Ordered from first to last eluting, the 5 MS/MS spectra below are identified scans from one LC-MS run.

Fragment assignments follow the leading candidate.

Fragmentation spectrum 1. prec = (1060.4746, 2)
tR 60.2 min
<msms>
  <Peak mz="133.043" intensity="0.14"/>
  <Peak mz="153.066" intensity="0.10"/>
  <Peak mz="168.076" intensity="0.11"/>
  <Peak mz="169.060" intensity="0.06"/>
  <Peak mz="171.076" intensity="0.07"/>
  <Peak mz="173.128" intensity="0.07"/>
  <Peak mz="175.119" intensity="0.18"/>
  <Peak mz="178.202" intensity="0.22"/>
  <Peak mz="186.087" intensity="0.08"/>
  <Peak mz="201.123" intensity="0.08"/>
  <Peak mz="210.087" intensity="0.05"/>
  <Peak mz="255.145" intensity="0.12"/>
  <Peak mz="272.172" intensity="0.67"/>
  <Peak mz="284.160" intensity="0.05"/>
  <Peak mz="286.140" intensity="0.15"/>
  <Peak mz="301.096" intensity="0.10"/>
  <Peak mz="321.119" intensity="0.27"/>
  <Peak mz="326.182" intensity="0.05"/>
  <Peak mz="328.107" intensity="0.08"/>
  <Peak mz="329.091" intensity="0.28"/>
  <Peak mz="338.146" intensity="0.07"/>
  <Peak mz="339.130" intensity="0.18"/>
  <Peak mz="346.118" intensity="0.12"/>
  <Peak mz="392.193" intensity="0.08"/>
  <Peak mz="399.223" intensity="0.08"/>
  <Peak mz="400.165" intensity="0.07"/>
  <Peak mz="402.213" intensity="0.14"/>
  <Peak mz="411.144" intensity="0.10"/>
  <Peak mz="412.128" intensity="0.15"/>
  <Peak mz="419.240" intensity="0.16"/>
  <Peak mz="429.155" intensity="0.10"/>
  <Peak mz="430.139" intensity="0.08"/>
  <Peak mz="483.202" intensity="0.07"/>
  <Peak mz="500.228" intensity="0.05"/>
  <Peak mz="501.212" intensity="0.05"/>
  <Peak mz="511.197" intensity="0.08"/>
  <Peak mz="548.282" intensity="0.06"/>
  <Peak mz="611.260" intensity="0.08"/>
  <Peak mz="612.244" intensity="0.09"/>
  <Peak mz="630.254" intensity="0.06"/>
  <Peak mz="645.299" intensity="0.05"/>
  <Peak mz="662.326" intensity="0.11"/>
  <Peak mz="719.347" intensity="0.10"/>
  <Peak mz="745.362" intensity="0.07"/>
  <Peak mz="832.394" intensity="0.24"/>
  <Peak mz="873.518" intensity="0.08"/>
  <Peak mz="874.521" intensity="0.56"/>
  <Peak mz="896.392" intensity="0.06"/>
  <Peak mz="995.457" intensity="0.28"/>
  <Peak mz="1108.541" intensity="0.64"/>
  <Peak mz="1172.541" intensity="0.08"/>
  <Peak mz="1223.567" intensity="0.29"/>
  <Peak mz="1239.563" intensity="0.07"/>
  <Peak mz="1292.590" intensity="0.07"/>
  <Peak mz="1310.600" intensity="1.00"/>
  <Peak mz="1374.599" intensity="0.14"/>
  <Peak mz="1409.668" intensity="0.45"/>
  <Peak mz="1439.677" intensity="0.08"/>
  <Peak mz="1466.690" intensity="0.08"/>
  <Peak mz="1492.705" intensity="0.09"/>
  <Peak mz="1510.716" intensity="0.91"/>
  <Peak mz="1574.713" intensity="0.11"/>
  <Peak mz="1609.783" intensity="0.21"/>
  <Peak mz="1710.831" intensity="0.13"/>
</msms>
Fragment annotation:
133.04 → imm. C(cam)
168.08 → b2-H2O
169.06 → b2-NH3
175.12 → y1
186.09 → b2
255.15 → y2-NH3
272.17 → y2
328.11 → b3-H2O
329.09 → b3-NH3
346.12 → b3
429.16 → b4-H2O
430.14 → b4-NH3
548.28 → y4
630.25 → b6-NH3
645.30 → y5-NH3
662.33 → y5
745.36 → y6-CH4SO
832.39 → y7-CH4SO
896.39 → y7
995.46 → y8-CH4SO
1108.54 → y9-CH4SO
1172.54 → y9
1223.57 → y10-CH4SO
1310.60 → y11-CH4SO
1374.60 → y11
1409.67 → y12-CH4SO
1510.72 → y13-CH4SO
1574.71 → y13
1609.78 → y14-CH4SO
1710.83 → y15-CH4SO
Proposed sequence: QGC[Carbamidomethyl]TVTVSDLYSM[Oxidation]NFEPR 95%

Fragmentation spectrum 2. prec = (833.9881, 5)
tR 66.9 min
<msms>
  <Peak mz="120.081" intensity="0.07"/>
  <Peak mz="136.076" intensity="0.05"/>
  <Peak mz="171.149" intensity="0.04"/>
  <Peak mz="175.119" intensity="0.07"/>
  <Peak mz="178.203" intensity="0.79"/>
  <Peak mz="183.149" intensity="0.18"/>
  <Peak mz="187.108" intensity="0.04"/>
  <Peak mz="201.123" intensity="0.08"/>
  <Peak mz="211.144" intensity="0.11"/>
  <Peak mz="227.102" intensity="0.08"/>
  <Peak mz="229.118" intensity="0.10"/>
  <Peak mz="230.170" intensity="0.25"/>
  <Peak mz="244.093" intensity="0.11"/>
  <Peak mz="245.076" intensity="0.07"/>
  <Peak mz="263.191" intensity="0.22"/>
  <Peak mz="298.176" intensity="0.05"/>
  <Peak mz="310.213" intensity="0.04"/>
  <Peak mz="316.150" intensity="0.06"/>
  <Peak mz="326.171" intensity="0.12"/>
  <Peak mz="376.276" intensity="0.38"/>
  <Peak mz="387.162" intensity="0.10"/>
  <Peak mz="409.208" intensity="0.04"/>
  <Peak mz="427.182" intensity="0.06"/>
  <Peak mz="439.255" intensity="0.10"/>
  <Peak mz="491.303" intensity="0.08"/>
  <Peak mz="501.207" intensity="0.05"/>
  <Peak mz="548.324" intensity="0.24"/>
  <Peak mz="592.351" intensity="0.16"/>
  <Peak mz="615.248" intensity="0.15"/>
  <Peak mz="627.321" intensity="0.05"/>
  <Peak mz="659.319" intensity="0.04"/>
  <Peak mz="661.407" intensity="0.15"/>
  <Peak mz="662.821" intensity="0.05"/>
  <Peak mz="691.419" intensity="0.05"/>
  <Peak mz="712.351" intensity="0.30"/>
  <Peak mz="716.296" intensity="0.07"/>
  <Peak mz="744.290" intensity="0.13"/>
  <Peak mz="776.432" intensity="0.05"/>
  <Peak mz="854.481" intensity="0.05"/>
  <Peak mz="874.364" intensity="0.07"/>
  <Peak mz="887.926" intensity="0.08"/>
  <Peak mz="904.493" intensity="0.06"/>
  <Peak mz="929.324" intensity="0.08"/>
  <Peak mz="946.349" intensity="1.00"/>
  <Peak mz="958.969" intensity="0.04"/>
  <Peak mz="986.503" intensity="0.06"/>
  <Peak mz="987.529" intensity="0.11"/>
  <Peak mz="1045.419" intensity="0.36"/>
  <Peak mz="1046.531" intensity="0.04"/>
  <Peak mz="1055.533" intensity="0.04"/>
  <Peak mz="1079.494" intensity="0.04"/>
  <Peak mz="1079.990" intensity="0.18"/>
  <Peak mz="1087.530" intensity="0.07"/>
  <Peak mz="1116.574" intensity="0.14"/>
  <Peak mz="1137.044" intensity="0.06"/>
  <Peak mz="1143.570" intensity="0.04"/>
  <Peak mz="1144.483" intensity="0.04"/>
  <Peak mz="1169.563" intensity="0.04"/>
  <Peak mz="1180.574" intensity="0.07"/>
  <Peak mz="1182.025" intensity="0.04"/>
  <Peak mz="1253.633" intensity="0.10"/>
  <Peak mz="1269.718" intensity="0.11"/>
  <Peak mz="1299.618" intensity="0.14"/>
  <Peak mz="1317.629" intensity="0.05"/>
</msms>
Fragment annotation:
120.08 → imm. F
136.08 → imm. Y
201.12 → int. SL
229.12 → int. VE
230.17 → cleaved tag
244.09 → int. NE
245.08 → int. DE
316.15 → int. VES
376.28 → y1
387.16 → b3
491.30 → y2
501.21 → b4
548.32 → y3
615.25 → b5
627.32 → y9-CH4SO(2+)
659.32 → y9(2+)
661.41 → y4
716.30 → a6
744.29 → b6
776.43 → y5
904.49 → y6
929.32 → b8-NH3
946.35 → b8
958.97 → y15-H2O(2+)
987.53 → y7-CH4SO
1045.42 → b9
1116.57 → y8-CH4SO
1144.48 → b10
1180.57 → y8
1253.63 → y9-CH4SO
1299.62 → y9-H2O
1317.63 → y9
Proposed sequence: RDDNNESDVVESLDEIYHTGTFAQIHEM[Oxidation]QDLGDK[TMT6plex] 90%

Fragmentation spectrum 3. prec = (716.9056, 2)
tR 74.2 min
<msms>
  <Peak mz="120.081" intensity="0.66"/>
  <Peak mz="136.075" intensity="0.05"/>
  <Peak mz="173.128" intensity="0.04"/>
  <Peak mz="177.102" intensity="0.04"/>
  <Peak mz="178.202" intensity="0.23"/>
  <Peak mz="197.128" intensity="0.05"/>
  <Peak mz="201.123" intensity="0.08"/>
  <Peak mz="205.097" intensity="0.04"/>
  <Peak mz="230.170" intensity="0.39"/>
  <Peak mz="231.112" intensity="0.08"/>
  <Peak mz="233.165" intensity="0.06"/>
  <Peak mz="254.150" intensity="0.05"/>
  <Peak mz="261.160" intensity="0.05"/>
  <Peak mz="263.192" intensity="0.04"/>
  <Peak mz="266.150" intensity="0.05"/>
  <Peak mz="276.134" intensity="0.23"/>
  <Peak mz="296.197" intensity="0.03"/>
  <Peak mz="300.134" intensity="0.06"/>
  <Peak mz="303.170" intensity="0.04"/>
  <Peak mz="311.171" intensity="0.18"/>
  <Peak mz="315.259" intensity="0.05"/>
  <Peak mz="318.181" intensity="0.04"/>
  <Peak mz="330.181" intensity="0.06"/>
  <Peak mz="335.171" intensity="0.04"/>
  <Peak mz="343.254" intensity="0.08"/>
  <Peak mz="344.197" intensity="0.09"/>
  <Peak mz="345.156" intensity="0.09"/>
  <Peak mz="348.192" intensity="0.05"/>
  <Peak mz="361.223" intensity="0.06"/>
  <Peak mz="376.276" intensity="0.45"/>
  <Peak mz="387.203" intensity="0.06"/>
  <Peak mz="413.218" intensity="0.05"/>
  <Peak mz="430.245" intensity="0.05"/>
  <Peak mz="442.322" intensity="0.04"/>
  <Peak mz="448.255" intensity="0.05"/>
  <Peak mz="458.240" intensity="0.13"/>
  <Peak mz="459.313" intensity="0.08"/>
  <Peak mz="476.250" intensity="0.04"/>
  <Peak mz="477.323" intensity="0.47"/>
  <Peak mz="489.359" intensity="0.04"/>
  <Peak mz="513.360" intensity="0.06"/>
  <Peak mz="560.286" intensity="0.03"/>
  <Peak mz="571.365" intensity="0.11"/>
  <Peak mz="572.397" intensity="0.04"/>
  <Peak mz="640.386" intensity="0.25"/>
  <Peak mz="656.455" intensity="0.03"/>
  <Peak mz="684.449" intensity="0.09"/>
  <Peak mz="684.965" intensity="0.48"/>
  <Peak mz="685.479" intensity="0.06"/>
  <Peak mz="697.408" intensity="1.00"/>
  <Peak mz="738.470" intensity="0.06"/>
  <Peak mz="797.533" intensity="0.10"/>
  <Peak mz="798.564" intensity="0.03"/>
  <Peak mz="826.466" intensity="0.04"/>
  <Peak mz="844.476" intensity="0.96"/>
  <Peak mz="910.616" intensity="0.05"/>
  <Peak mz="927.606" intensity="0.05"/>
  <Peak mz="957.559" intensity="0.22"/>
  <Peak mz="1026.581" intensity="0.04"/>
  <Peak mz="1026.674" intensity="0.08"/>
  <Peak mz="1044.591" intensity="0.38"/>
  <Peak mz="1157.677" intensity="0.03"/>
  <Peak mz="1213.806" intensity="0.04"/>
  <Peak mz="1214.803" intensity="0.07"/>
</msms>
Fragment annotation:
120.08 → imm. F
136.08 → imm. Y
173.13 → int. LS-CO
177.10 → int. GF-CO
201.12 → int. LS
205.10 → int. GF
230.17 → cleaved tag
233.17 → int. FL-CO
261.16 → int. FL
276.13 → b3
318.18 → int. GFL
330.18 → int. FLS-H2O
348.19 → int. FLS
376.28 → y1
448.26 → a5
458.24 → b5-H2O
459.31 → y2-H2O
476.25 → b5
477.32 → y2
640.39 → y3
697.41 → y4
826.47 → y5-H2O
844.48 → y5
957.56 → y6
1026.58 → y7-H2O
1044.59 → y7
1157.68 → y8
Proposed sequence: AGFLSLFGYTK[TMT6plex] 99%

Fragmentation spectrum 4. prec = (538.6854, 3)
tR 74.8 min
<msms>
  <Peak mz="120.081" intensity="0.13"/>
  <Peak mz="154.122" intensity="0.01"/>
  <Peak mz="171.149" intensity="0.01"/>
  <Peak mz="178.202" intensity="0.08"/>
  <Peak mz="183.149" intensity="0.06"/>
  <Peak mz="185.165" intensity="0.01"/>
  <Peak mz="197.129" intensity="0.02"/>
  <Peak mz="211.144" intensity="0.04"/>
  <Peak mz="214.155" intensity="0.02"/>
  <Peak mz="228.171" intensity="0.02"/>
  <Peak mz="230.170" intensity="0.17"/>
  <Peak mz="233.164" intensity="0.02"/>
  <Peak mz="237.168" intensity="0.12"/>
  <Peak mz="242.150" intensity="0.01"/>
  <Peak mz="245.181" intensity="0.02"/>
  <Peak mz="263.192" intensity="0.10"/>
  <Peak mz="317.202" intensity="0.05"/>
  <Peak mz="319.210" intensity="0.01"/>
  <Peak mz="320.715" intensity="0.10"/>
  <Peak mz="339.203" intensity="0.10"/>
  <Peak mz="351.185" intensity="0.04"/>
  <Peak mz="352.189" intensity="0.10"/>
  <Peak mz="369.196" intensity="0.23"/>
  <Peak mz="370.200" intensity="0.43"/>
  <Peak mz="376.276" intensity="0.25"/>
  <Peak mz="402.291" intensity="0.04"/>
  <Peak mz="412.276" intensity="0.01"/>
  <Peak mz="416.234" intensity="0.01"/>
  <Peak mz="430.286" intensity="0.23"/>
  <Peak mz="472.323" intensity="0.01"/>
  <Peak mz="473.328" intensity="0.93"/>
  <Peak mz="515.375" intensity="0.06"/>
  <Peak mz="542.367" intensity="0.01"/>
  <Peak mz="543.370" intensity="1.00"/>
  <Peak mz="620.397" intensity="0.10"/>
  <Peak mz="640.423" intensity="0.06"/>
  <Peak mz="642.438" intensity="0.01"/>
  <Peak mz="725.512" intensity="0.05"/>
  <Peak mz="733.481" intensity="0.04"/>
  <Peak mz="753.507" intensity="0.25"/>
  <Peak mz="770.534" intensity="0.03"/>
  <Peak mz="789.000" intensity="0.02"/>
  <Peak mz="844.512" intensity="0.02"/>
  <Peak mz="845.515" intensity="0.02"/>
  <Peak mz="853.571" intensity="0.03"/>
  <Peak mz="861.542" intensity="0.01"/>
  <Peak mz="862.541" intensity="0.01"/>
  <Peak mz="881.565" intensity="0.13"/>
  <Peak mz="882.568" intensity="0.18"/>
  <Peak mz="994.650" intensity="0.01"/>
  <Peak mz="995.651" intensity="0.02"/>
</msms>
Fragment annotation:
120.08 → imm. F
183.15 → int. LP-CO
211.14 → int. LP
214.16 → int. IQ-CO
230.17 → cleaved tag
237.17 → y2(2+)
242.15 → int. IQ
317.20 → b1
339.20 → int. PIQ
376.28 → y1
402.29 → a2
412.28 → b2-H2O
430.29 → b2
473.33 → y2
515.38 → a3
543.37 → b3
620.40 → y3
640.42 → b4
725.51 → a5
733.48 → y4
753.51 → b5
844.51 → y5-NH3
845.52 → y5-NH3 isotope
853.57 → a6
861.54 → y5
862.54 → y5 isotope
881.57 → b6
994.65 → b7
Proposed sequence: [TMT6plex]-SLLPIQLFPK[TMT6plex] 99%

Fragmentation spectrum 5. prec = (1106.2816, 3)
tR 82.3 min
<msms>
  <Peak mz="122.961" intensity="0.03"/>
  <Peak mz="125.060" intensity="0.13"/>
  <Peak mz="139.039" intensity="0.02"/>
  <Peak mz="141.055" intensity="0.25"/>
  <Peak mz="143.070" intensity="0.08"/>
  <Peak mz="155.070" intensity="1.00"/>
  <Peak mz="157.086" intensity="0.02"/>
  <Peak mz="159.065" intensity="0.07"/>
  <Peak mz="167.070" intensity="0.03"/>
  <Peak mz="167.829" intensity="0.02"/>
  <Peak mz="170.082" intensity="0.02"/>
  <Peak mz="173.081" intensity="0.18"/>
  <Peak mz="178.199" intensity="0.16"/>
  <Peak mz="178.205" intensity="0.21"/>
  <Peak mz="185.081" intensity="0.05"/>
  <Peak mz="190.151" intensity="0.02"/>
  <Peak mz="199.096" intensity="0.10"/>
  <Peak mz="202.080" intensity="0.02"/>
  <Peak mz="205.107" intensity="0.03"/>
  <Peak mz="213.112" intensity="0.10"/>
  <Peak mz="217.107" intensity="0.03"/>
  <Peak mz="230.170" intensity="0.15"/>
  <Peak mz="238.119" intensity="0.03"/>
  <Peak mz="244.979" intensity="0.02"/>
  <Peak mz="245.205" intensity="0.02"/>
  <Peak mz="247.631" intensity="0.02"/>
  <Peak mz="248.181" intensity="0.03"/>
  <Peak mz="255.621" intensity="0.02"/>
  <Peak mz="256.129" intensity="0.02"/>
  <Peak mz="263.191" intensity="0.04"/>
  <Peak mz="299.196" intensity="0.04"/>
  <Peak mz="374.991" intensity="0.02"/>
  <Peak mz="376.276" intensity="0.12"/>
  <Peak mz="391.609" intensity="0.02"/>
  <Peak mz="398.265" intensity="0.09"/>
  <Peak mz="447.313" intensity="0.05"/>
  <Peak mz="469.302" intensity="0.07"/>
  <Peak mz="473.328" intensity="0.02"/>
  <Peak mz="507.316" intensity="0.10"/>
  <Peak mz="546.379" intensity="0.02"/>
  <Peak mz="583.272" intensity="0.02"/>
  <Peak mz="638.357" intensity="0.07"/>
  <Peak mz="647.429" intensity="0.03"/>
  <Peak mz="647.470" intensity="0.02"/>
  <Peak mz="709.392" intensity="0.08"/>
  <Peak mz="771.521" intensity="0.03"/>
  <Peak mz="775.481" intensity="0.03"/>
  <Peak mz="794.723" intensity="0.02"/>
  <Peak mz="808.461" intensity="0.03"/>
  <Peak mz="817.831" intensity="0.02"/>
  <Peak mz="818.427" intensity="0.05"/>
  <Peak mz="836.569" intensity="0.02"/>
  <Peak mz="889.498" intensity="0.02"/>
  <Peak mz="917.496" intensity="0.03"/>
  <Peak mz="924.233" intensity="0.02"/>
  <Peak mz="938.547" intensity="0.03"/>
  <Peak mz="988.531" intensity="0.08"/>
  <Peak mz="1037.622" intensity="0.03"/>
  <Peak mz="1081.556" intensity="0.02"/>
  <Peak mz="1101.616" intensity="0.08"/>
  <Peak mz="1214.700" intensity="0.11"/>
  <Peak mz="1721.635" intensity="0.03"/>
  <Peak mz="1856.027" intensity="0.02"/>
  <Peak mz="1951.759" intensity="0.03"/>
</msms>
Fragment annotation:
230.17 → cleaved tag
376.28 → y1
447.31 → y2
546.38 → y3
647.43 → y4
775.48 → y5
818.43 → b6
889.50 → a7
917.50 → b7
938.55 → y6
988.53 → b8
1037.62 → y7
1101.62 → b9
1214.70 → b10
Proposed sequence: [TMT6plex]-AIMESGVALLPGTIFSFSEVVYQTVAK[TMT6plex] picked at isotope +1 90%

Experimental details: The sample material stems from Mus musculus. The sample: run type: fraction series; material: liver; genotype: Hlcs floxed; time: 24 h fasted; tmt mix: eGFP-injected control and iCre-injected Hlcs liver knockout; fraction: 24. The enzyme used for digestion was trypsin. The measurements used Orbitrap Fusion Lumos as the mass spectrometer and HCD for fragmentation.